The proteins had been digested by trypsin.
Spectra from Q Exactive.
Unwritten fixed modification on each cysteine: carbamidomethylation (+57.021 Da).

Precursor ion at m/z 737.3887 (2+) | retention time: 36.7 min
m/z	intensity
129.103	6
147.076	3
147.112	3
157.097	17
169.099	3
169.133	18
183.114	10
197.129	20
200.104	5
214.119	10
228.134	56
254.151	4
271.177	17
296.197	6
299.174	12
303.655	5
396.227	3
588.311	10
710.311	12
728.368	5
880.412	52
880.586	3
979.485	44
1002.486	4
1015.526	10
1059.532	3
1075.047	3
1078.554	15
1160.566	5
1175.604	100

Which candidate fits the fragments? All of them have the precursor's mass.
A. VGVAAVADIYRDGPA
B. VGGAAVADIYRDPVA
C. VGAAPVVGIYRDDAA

Answer: C
Totals of matched b and y ions: 1 for A, 2 for B and 10 for C.

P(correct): 99%
Peak assignments:
- 129.103: a2
- 157.097: b2
- 169.099: internal-AP
- 169.133: internal-PV-CO
- 197.129: internal-PV
- 200.104: internal-GAA
- 228.134: b3
- 271.177: a4
- 296.197: internal-PVV
- 299.174: b4
- 396.227: b5
- 588.311: y11^2
- 710.311: y6
- 880.412: y8
- 979.485: y9
- 1078.554: y10
- 1175.604: y11